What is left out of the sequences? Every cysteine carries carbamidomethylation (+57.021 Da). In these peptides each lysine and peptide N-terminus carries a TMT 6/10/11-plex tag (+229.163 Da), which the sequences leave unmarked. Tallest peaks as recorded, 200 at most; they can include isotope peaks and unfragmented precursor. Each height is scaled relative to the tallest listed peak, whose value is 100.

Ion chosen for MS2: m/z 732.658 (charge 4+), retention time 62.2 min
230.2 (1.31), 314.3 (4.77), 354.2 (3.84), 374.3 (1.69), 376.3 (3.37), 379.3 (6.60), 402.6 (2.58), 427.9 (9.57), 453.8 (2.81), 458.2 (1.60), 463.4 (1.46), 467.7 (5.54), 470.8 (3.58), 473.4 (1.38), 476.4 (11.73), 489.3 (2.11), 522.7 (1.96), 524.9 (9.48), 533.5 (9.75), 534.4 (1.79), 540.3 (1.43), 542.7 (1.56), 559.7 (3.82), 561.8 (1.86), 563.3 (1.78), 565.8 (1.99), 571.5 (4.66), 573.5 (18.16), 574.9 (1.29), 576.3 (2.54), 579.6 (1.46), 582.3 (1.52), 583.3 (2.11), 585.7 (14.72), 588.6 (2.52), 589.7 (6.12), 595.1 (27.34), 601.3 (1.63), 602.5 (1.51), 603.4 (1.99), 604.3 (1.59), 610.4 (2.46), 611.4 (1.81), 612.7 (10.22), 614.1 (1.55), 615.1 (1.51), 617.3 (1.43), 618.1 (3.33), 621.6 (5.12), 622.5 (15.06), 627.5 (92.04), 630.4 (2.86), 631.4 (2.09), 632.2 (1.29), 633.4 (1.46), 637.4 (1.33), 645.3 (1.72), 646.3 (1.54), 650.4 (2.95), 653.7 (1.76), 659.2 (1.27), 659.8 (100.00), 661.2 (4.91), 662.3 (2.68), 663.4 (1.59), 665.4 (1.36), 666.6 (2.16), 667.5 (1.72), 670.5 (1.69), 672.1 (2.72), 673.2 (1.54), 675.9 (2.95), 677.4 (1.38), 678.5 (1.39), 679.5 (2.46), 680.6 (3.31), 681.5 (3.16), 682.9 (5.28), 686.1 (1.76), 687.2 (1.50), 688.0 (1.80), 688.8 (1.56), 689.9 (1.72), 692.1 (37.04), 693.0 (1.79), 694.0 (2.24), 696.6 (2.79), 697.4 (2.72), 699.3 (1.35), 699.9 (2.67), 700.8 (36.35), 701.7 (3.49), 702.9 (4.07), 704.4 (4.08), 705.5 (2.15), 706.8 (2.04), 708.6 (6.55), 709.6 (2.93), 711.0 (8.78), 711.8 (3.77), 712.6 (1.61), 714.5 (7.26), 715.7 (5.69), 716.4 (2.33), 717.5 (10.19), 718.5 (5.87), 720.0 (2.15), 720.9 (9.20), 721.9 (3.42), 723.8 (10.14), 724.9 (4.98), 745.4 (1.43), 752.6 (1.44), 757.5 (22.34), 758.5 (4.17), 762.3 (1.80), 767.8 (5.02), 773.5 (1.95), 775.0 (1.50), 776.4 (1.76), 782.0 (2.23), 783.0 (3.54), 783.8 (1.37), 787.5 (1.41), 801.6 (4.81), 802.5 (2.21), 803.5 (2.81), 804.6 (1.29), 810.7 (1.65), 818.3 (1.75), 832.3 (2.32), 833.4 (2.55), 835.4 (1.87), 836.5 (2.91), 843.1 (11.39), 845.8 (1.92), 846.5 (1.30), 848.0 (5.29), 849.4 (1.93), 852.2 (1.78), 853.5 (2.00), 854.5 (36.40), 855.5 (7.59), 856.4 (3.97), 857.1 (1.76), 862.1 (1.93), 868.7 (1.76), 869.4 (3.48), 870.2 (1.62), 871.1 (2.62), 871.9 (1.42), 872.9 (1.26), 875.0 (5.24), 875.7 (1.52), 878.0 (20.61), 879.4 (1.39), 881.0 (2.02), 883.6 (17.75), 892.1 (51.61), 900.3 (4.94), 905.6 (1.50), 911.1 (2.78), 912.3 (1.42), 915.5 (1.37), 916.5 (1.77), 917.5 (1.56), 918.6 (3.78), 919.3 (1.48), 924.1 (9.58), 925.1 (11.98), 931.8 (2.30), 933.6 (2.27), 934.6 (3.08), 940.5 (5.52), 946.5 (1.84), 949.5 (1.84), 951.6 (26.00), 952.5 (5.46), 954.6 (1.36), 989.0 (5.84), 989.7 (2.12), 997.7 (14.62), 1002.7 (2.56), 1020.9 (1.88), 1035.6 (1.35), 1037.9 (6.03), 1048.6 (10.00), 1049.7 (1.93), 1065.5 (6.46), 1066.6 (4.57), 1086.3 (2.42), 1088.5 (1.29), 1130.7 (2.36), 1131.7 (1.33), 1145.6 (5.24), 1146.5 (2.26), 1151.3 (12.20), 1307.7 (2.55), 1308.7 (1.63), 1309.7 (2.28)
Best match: SGPRPPLPPDRPSAGAPPPPPPSTSIR [very strong]
Modifications: only the fixed ones; Formula: C128[13C]4H212N37[15N]O37; Monoisotopic mass: 2926.5980 Da; Share of listed intensity explained: 49%; Protein match: WAS/WASL-interacting protein family member 1 (WIPF1, O43516)
Fragment matches: 757.5 y7, 854.5 y8, 427.9 y8 2+, 951.6 y9, 1048.6 y10, 524.9 y10 2+, 1145.6 y11, 573.5 y11 2+, 843.1 y17 2+, 997.7 y20 2+, 1151.3 y23 2+, 934.6 b7, 622.5 b10 2+, 700.8 b11 2+, 892.1 b16 2+, 659.8 b18 3+, 692.1 b19 3+, 836.5 y8-H2O, 610.4 b4-NH3, 803.5 b6-H2O, 476.4 y4 or y9 2+, 627.5 b4 or b17 3+, 758.5 y7 M+1, 804.6 b6-H2O M+1, 855.5 y8 M+1, 952.5 y9 M+1, 1049.7 y10 M+1, 1146.5 y11 M+1

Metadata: The sample was prepared from Homo sapiens. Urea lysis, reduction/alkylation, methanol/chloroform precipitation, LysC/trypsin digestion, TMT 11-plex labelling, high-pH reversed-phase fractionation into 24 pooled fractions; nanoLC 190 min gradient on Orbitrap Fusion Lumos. Sample details: run type: fraction series; strain: Jurkat; material: cells; health: T-cell acute lymphoblastic leukemia cell line; time: 4 hours; tmt channels: vehicle (DMSO) x3, ALV1 1 µM, ALV2 1 µM; fraction: 7. Protease for the digest: trypsin. Acquisition: CID on Orbitrap Fusion Lumos. The fragment scans are low resolution (about ±0.5 m/z).